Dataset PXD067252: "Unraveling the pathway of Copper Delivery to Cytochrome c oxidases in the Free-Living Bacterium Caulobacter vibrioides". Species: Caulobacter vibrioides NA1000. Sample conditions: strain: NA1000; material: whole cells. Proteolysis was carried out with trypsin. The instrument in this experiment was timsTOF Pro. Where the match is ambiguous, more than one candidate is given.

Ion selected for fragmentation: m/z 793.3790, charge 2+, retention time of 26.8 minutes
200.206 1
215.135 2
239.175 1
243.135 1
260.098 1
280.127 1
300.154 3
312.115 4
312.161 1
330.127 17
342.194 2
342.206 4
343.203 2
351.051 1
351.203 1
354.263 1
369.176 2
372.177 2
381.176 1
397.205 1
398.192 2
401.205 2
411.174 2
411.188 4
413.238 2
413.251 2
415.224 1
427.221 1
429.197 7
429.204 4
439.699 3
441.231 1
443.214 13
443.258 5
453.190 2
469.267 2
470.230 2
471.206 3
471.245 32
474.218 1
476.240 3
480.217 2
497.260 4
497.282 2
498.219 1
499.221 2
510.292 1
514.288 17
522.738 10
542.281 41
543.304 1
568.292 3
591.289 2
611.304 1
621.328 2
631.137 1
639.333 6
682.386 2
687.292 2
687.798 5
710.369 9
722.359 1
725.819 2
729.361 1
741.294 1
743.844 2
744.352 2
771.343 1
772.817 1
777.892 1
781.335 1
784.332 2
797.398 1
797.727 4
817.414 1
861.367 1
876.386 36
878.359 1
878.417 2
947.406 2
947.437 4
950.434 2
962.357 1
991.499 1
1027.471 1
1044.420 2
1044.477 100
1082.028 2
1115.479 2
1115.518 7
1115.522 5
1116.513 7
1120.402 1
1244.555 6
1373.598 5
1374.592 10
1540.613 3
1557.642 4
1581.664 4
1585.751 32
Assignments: 476.240 y(4); 876.386 y(8); 474.218 y(9)^2 +A; 1044.477 y(10) +P; 522.738 y(10)^2; 1115.518 y(11) +A; 1244.555 y(12) +E; 1373.598 y(13) +E; 743.844 y(14)^2 +I; 342.206 b(3) +VIE; 471.245 b(4) +E; 542.281 b(5) +A; 639.333 b(6) +P; 710.369 b(7) +A; 621.328 b(6)-18; 514.288 a(5); 1585.751 precursor; 243.135 IE internal; 330.127 EEA internal; 369.176 EAPA internal; 372.177 IEE internal; 443.214 IEEA internal; 744.352 y(14)^2 iso1; 1116.513 y(11) iso1
Match: VIEEAPAPGMDEATR
Posterior probability: 99%
PTMs: none; Formula: C66H108N18O25S; Monoisotopic mass: 1584.7454 Da; Mass error: -1.2 ppm; Explained intensity: 68%; Bonds covered: 8 of 14; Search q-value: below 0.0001; Neutral mass: 1584.743 Da; Order taken from the database: P8-D11, E12-R15